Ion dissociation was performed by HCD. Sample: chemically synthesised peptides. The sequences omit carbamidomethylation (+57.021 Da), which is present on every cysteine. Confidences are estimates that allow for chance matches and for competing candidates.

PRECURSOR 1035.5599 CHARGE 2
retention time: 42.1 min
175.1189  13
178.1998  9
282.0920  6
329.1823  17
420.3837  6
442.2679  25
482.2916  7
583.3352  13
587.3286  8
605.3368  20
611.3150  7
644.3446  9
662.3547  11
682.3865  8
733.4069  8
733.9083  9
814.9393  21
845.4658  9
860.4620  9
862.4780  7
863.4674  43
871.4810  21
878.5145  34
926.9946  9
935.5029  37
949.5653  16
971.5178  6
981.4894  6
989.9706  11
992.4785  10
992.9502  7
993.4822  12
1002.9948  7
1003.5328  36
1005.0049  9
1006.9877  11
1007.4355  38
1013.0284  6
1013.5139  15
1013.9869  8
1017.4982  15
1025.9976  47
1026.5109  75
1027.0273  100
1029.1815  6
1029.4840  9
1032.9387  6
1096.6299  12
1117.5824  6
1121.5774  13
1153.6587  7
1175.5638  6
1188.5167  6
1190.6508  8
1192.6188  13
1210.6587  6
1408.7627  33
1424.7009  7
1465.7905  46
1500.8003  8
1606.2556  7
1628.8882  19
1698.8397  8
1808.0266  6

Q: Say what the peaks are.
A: precursor-NH3^2+ at 1027.0273, y14 at 1465.7905, b16^2+ at 863.4674, y17^2+ at 935.5029, y8 at 878.5145, y13 at 1408.7627, b4 at 442.2679, y16^2+ at 871.4810, y15^2+ at 814.9393, b5 at 605.3368, y15 at 1628.8882, b3 at 329.1823, y9 at 949.5653, y1 at 175.1189, b11 at 1192.6188, b10 at 1121.5774, y5 at 583.3352, y10 at 1096.6299, b6 at 662.3547, y17-NH3^2+ at 926.9946, b6-H2O at 644.3446, y14^2+ M+1 at 733.9083, b8 at 860.4620, b5-H2O at 587.3286, y14^2+ at 733.4069, y6 at 682.3865, y4 at 482.2916, y16-H2O^2+ at 862.4780, y11 at 1210.6587, b11-NH3 at 1175.5638

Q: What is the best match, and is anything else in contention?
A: {"TVQLYGPTNFAPVVTHVAR": "99%"}

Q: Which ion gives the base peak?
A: m/z 1027.0273 is assigned as precursor-NH3^2+, that is, the whole peptide after loss of ammonia.

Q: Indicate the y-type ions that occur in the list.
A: y1, y4, y5, y6, y8, y9, y10, y11, y13, y14, y15, y16 and y17.

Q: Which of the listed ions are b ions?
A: b3, b4, b5, b6, b8, b10, b11 and b16.

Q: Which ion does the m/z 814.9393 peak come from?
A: mz=814.9393; ion=y15^2+; description=the last 15 residues (YGPTNFAPVVTHVAR), charge 2+